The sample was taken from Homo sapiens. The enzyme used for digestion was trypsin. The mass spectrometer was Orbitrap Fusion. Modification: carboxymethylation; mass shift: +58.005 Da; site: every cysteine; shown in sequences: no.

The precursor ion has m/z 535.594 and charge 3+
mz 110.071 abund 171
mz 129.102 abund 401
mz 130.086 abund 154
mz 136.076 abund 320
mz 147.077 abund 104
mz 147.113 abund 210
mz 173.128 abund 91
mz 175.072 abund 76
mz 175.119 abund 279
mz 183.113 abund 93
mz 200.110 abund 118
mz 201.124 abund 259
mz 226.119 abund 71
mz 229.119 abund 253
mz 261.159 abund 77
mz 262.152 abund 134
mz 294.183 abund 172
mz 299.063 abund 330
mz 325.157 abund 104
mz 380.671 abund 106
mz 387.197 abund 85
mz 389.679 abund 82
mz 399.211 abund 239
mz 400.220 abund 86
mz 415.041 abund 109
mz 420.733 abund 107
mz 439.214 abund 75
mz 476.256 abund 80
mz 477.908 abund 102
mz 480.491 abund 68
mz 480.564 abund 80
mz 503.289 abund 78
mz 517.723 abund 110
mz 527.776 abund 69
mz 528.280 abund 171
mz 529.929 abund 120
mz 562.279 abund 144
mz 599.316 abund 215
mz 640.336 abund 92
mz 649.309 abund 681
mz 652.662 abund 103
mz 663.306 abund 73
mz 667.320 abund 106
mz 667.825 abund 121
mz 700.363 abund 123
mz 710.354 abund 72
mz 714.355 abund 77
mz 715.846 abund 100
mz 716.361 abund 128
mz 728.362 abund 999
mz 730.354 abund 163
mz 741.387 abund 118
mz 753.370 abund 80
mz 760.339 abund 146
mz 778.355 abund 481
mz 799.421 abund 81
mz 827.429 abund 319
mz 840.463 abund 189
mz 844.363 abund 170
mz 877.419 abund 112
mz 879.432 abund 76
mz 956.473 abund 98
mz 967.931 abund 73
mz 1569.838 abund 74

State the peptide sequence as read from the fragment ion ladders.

With m/z 535.594 and charge 3+, the precursor has a neutral mass of 1603.760 Da.

y-ion ladder, read starting at the C-terminus, from H2O plus a proton (19.018):
y1 175.119: +156.101 = R
y2 262.152: +87.033 = S
y3 399.211: +137.059 = H
y4 562.279: +163.068 = Y
y5 649.309: +87.030 = S
y6 778.355: +129.046 = E
y7 877.419: +99.064 = V
Between the last y ion and the whole peptide (MH+): 727.35 = a gap, left open

b series from the N-terminal end, starting value H+ (1.007):
b? 528.280: +527.273 = a gap, left open
b? 599.316: +71.036 = A
b? 728.362: +129.046 = E
b? 827.429: +99.067 = V
b? 956.473: +129.044 = E

Partial sequence: {527.273}AEVESYHSR.

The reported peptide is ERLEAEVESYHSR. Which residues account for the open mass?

527.273 Da is ERLE, whose residues add up to 527.270.
Whole peptide: calculated 1603.759 Da, measured 1603.760.

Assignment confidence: 0.99
What each peak is: Imm-H 110.071, Imm-Y 136.076, y1 175.119, y3 2+ 200.110, internal EV-CO 201.124, internal EV 229.119, y2 262.152, y5 2+ 325.157, y6-H2O 2+ 380.671, y6 2+ 389.679, y3 399.211, y7 2+ 439.214, b4 528.280, y4 562.279, b5 599.316, y5 649.309, b11-H2O 2+ 663.306, a6 700.363, b6-H2O 710.354, b6 728.362, y6-H2O 760.339, y6 778.355, b7 827.429, y7 877.419, b8 956.473